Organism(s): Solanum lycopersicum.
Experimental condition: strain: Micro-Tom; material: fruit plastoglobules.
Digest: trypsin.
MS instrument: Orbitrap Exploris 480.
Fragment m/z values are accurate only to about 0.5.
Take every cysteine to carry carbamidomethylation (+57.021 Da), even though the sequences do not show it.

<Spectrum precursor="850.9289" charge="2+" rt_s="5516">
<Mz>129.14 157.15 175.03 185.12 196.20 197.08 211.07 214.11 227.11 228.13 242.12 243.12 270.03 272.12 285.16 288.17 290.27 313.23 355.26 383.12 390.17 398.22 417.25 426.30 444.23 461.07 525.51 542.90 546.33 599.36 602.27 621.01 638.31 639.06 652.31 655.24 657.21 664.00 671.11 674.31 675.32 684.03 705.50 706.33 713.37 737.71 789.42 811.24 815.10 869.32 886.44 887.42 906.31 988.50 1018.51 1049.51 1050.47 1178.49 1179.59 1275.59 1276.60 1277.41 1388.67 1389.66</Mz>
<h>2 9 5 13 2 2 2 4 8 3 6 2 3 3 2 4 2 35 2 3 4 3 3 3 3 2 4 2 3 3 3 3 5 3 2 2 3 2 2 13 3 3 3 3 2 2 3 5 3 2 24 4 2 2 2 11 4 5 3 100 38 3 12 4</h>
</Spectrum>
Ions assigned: y1 (175.03), y2 (288.17), y3 (417.25), y4 (546.33), y5 (674.31), y6 (789.42), y7 (886.44), y8 (1049.51), y9 (1178.49), y10 (1275.59), y10²⁺ (638.31), y11 (1388.67), b2 (185.12), b3 (313.23), b4 (426.30), b6 (652.31), y7-NH3 (869.32), a3 (285.16), a4 (398.22), a2 or y1-H2O (157.15), y5 iso1 (675.32), y7 iso1 (887.42), y8 iso1 (1050.47), y9 iso1 (1179.59), y10 iso1 (1276.60), y11 iso1 (1389.66)
Rank 1: ALQLPEYPDQEELR
Probability correct: 99%
Modifications: none
Calculated monoisotopic mass: 1699.8417 Da
Precursor mass error: +0.9 ppm
Matched intensity: 74%
Backbone bonds with an ion: 12 of 13
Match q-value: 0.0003
Precursor neutral mass: 1699.843 Da
Residues whose order the peaks leave open: A1-L2